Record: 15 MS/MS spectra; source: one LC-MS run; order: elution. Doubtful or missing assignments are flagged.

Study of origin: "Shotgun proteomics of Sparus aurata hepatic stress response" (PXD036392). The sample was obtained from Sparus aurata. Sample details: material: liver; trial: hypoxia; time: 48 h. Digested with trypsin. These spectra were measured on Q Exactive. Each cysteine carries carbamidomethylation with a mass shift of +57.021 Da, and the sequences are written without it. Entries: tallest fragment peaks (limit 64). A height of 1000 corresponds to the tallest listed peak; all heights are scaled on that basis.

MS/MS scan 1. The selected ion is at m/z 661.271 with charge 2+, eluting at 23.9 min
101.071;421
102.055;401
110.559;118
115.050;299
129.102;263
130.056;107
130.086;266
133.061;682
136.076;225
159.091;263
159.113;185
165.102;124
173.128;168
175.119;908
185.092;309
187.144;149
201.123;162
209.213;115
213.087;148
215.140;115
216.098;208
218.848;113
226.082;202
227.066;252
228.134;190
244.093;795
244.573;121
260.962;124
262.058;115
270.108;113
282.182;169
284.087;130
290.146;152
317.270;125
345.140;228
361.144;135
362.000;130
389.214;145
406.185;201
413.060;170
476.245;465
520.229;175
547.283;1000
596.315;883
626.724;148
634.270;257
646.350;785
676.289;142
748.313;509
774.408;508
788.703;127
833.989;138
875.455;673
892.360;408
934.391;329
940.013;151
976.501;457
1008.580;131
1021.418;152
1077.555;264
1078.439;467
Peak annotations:
175.119 → y(1)
244.093 → b(2)
748.313 → y(6)
1078.439 → y(9)
101.071 → immonium Q
934.391 → y(7)
159.091 → immonium W
634.270 → y(5)
227.066 → b(2)-NH3
216.098 → a(2)
226.082 → b(2)-H2O
406.185 → y(3)
520.229 → y(4)
1021.418 → y(8)
284.087 → b(3)-NH3
Candidate: DQGSWNNNCAR
ID confidence: 0.99
Chemical formula: C51H76N20O20S
Bond coverage: 8 of 10
Looks chimeric with: GGETTTQVASVDR (2+, m/z 660.82): b(2) 115.050, y(2) 290.146, b(4) 345.140, y(3) 389.214, y(4) 476.245, y(5) 547.283, y(6) 646.350, y(7) 774.408, y(8) 875.455, y(9) 976.501, y(10) 1077.555

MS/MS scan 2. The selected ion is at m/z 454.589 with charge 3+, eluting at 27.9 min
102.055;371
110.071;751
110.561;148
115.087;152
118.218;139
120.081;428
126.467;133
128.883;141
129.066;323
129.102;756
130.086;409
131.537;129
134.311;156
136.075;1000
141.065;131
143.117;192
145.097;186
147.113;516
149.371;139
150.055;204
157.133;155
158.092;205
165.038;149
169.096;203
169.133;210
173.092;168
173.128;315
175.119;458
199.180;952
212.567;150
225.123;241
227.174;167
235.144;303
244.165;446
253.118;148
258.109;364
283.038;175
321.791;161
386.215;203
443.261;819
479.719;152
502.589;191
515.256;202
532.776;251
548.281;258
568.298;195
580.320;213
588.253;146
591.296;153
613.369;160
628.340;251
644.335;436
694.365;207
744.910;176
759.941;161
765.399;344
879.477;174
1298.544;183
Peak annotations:
199.180 → a(2)
443.261 → y(4)
129.102 → y(1)-H2O
110.071 → immonium H
147.113 → y(1)
130.086 → y(1)-NH3
102.055 → immonium E
258.109 → internal AGE
765.399 → y(7)
532.776 → y(10)++
580.320 → y(5)
694.365 → y(6)
568.298 → y(11)++
227.174 → b(2)
Candidate: IIAGELANHPQAK
ID confidence: 0.99
Chemical formula: C60H100N18O18
Bond coverage: 7 of 12

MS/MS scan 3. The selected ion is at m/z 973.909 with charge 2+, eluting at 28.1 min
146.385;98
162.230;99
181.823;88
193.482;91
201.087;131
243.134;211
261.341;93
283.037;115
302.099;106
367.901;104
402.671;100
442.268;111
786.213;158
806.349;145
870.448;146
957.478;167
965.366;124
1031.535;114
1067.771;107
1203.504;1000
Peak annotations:
1203.504 → y(12)
243.134 → b(2)
806.349 → y(8)
201.087 → internal EA
302.099 → internal EDG
Candidate: IEAEDGEPGDQATEGDADK
ID confidence: 0.60

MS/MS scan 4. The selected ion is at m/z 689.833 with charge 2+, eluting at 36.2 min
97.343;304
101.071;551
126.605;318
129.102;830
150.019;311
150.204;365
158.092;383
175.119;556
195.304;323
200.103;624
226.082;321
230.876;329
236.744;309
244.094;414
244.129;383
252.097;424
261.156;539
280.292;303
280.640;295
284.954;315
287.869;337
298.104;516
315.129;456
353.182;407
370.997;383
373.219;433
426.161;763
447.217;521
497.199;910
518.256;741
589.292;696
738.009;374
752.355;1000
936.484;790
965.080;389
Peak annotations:
752.355 → y(7)
497.199 → b(5)-NH3
129.102 → y(1)-H2O
936.484 → y(9)
426.161 → b(4)-NH3
518.256 → y(5)
589.292 → y(6)
200.103 → internal AQ
101.071 → a(1)
261.156 → y(2)
447.217 → y(4)
298.104 → b(3)-NH3
315.129 → b(3)
244.094 → b(2)
244.129 → y(2)-NH3
226.082 → b(2)-H2O
Candidate: QDAQALYAAGENK
ID confidence: 0.99
Chemical formula: C58H91N17O22
Bond coverage: 8 of 12

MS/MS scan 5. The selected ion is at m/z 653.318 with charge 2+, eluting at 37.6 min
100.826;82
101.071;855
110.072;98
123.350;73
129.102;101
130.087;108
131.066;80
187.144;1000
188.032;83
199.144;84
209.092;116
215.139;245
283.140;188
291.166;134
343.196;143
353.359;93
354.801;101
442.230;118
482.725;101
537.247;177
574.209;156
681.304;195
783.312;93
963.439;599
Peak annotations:
187.144 → a(2)
101.071 → immonium Q
963.439 → y(9)
215.139 → b(2)
681.304 → y(6)
283.140 → internal QPG
537.247 → y(10)-H2O++
574.209 → internal PGQMC
343.196 → b(3)
291.166 → y(3)
130.087 → y(1)-NH3
129.102 → y(1)-H2O
Candidate: TLQPGQMCVSGK
ID confidence: 0.90
Chemical formula: C53H92N16O18S2
Bond coverage: 4 of 11

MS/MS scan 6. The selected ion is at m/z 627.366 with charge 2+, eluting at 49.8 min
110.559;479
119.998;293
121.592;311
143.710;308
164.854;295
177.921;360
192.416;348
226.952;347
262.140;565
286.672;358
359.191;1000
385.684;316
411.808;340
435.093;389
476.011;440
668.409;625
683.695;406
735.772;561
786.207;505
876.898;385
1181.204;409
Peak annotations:
359.191 → y(3)
668.409 → b(6)
262.140 → y(2)
Candidate: RIIAVDINPDK
ID confidence: 0.90
Chemical formula: C55H96N16O17
Bond coverage: 3 of 10

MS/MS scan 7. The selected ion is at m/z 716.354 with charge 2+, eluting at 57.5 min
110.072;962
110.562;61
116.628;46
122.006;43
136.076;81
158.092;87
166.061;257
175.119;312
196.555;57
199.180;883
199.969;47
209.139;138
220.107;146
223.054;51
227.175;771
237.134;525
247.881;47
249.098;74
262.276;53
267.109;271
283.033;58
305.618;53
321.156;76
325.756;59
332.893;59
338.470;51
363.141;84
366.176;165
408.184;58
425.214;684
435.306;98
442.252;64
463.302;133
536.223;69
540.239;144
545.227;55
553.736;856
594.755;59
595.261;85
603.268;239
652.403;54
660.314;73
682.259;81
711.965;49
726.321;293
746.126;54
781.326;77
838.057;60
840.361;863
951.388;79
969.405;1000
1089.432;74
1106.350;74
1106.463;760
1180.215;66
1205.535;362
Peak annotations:
969.405 → y(7)
110.072 → immonium H
199.180 → a(2)
840.361 → y(6)
553.736 → y(8)++
227.175 → b(2)
1106.463 → y(8)
425.214 → y(3)
237.134 → internal VH
1205.535 → y(9)
175.119 → y(1)
726.321 → y(5)
267.109 → internal HE
603.268 → y(9)++
366.176 → internal VHE
540.239 → y(4)
209.139 → internal VH-CO
463.302 → b(4)
435.306 → a(4)
158.092 → y(1)-NH3
595.261 → y(9)-NH3++ iso1
136.076 → immonium Y
951.388 → y(7)-H2O
321.156 → y(2)-NH3
249.098 → internal HE-H2O
1089.432 → y(8)-NH3
594.755 → y(9)-NH3++
408.184 → y(3)-NH3
545.227 → y(8)-NH3++
Candidate: IIVHENWDSYR
ID confidence: 0.99
Chemical formula: C65H94N18O19
Bond coverage: 8 of 10

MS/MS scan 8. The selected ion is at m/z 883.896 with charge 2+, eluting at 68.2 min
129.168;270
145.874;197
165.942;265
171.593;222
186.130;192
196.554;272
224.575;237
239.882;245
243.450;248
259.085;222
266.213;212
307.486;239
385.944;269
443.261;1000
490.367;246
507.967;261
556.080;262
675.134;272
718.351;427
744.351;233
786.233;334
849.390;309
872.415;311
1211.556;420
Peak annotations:
443.261 → y(4)
718.351 → y(7)
1211.556 → y(11)
849.390 → y(8)
Candidate: SGAGGPESFQMGSMPQAK
ID confidence: 0.60

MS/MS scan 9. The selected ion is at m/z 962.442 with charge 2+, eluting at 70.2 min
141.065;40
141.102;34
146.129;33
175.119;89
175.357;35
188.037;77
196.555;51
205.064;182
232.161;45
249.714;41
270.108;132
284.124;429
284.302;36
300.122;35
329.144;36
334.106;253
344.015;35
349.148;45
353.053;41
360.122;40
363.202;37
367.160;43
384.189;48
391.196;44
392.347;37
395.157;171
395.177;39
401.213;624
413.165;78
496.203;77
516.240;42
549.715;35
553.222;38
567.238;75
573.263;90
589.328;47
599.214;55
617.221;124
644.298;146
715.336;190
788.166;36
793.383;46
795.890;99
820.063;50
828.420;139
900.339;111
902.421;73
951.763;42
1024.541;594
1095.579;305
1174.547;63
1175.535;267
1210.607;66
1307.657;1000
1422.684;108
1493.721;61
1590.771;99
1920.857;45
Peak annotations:
1307.657 → y(13)
401.213 → y(3)
1024.541 → y(10)
284.124 → internal PAD
1095.579 → y(11)
334.106 → b(3)
715.336 → y(7)
205.064 → b(2)
644.298 → y(6)
828.420 → y(8)
270.108 → b(3)-CH4SO
617.221 → b(6)
900.339 → b(9)
1422.684 → y(14)
795.890 → y(16)++
1590.771 → y(16)
573.263 → y(5)
175.119 → y(1)
413.165 → internal EPAD
496.203 → internal PADPD
567.238 → internal PADPDA
1210.607 → y(12)
1493.721 → y(15)
599.214 → b(6)-H2O
384.189 → y(3)-NH3
367.160 → b(4)-CH4SO
516.240 → y(4)
141.065 → b(2)-CH4SO
553.222 → b(6)-CH4SO
Candidate: GM(ox)EPADPDAPVLAAGDPER
ID confidence: 0.99
Chemical formula: C80H126N22O31S
Bond coverage: 15 of 18

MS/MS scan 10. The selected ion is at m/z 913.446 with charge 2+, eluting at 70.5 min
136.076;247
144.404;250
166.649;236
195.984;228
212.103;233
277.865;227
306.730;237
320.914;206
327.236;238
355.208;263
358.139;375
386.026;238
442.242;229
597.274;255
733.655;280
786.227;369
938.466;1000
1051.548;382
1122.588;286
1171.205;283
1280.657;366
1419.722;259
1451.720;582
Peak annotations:
938.466 → y(9)
1451.720 → y(15)
1051.548 → y(10)
358.139 → b(3)-NH3
1280.657 → y(13)
1122.588 → y(11)
136.076 → immonium Y
212.103 → b(2)
Candidate: NPYGNGTAIFTTNGATAR
ID confidence: 0.90
Chemical formula: C78H120N24O27
Bond coverage: 6 of 17

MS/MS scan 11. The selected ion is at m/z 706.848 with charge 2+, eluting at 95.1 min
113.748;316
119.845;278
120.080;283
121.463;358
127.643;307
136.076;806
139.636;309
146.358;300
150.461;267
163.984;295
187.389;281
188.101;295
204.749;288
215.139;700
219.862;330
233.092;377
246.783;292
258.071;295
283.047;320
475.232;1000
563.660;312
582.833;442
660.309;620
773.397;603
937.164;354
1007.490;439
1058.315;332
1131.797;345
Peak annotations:
475.232 → y(4)
136.076 → immonium Y
215.139 → a(2)
660.309 → y(6)
773.397 → y(7)
1007.490 → y(9)
120.080 → immonium F
Candidate: ELYSFLNAPACK
ID confidence: 0.90
Chemical formula: C64H97N15O19S
Bond coverage: 4 of 11

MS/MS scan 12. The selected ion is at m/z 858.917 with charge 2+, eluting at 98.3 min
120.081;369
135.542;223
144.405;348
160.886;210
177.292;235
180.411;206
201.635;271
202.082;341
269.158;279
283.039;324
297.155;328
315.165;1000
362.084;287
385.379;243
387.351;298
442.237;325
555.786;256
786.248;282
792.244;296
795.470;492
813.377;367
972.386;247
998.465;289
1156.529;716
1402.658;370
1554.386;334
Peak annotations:
315.165 → b(3)
1156.529 → y(11)
1402.658 → y(13)
120.081 → immonium F
813.377 → y(7)
202.082 → b(2)
297.155 → b(3)-H2O
998.465 → y(9)
Candidate: NSLFVASGQGSLYDMK
ID confidence: 0.90
Chemical formula: C75H117N19O25S
Bond coverage: 5 of 15

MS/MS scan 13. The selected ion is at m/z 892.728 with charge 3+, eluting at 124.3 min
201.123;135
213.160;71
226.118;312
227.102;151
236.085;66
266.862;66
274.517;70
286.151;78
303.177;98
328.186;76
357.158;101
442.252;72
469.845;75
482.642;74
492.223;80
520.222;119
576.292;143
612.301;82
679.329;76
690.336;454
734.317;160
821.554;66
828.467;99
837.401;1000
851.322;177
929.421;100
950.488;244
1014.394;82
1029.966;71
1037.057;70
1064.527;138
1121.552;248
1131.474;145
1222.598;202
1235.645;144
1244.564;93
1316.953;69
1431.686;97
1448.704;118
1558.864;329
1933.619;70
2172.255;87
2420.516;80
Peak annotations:
837.401 → y(6)
690.336 → y(5)
226.118 → internal PQ
1121.552 → y(9)
950.488 → y(7)
1222.598 → y(10)
734.317 → b(6)
227.102 → internal PE
576.292 → y(4)
1064.527 → y(8)
520.222 → internal YPQM
1448.704 → y(12)
357.158 → internal PQM
303.177 → y(2)
612.301 → internal PETGNI
286.151 → y(2)-NH3
Candidate: VDYPQMYSEDPETGNIFNCIQR
ID confidence: 0.90
Chemical formula: C115H170N30O40S2
Bond coverage: 10 of 21

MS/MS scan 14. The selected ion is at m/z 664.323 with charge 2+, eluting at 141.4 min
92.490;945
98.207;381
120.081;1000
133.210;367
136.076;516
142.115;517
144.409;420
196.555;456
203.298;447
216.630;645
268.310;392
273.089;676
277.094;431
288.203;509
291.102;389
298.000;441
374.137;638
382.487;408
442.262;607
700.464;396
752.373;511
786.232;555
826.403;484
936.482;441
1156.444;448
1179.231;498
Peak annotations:
273.089 → b(2)-H2O
374.137 → b(3)-H2O
136.076 → immonium Y
752.373 → y(5)
288.203 → y(2)
936.482 → y(7)
291.102 → b(2)
Candidate: (ac)-TM(ox)TLAYWDIR
ID confidence: 0.90
Chemical formula: C60H90N14O18S
Bond coverage: 4 of 9

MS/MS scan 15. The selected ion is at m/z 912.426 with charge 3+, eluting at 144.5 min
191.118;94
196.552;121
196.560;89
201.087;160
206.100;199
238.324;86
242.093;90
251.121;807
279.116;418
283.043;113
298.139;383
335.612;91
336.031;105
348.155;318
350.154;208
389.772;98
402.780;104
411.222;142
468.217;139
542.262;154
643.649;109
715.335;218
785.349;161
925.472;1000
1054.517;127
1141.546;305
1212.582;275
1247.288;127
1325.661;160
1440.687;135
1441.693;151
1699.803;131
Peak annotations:
925.472 → y(8)
251.121 → a(2)
279.116 → b(2)
298.139 → internal PAE
348.155 → internal FAE
1141.546 → y(10)
1212.582 → y(11)
715.335 → y(6)
350.154 → b(3)
1325.661 → y(12)
201.087 → internal AE
542.262 → internal PAELM
1441.693 → y(13) iso1
411.222 → internal PAEL
468.217 → y(4)-NH3
1440.687 → y(13)
1699.803 → y(15)
1054.517 → y(9)
Candidate: MFAEFPAELMQDLASEPLTENSHK
ID confidence: 0.90
Chemical formula: C120H183N29O40S2
Bond coverage: 10 of 23